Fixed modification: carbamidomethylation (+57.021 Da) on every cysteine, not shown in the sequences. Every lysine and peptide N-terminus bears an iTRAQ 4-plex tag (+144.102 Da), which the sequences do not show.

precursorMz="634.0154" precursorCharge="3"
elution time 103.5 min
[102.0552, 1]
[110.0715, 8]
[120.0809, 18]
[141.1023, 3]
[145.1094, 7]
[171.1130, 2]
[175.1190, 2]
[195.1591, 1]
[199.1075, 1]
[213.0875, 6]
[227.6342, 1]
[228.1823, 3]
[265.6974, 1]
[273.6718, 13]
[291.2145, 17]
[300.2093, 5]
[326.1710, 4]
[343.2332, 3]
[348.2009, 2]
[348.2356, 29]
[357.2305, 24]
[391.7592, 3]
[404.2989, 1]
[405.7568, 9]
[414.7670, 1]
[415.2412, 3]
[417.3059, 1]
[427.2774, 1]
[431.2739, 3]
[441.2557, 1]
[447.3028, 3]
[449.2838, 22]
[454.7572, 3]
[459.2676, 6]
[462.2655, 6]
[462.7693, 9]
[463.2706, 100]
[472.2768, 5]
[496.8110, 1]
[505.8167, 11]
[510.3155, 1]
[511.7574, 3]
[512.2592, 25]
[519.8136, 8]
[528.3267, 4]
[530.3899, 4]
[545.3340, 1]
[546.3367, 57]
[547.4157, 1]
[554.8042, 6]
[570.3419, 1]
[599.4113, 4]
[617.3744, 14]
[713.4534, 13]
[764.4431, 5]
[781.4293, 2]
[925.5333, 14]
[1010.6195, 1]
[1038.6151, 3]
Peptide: KLS(ph)NPDIFAPTGK, probability 0.99
Mods: phosphorylation on S3; Error: +0.6 ppm; Cleavages seen: 9 of 12; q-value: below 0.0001; Protein: Microtubule-associated serine/threonine-protein kinase 2 (Mast2, Q60592); Position in protein: 12-24; Taxon: Mus musculus; Residues whose order the peaks leave open: S3-D6
Annotation: {"Imm-F": 120.0809, "tag ion": 145.1094, "internal PT-CO": 171.1130, "internal PT": 199.1075, "internal PD": 213.0875, "b2^2+": 265.6974, "y4^2+": 273.6718, "y1": 291.2145, "b3-H3PO4^2+": 300.2093, "internal PDI": 326.1710, "y2": 348.2356, "b4-H3PO4^2+": 357.2305, "b5-H3PO4^2+": 405.7568, "b1": 417.3059, "y3-H2O": 431.2739, "y3": 449.2838, "b6-H3PO4^2+": 463.2706, "b6^2+": 512.2592, "b7-H3PO4^2+": 519.8136, "y4-H2O": 528.3267, "b2": 530.3899, "y4": 546.3367, "b3-H3PO4": 599.4113, "y5": 617.3744, "b4-H3PO4": 713.4534, "y6": 764.4431, "b6-H3PO4": 925.5333, "b7-H3PO4": 1038.6151}

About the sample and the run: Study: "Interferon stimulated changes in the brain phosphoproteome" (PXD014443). The biological source of the sample is Mus musculus. Cleaved with trypsin. Spectra from Q Exactive.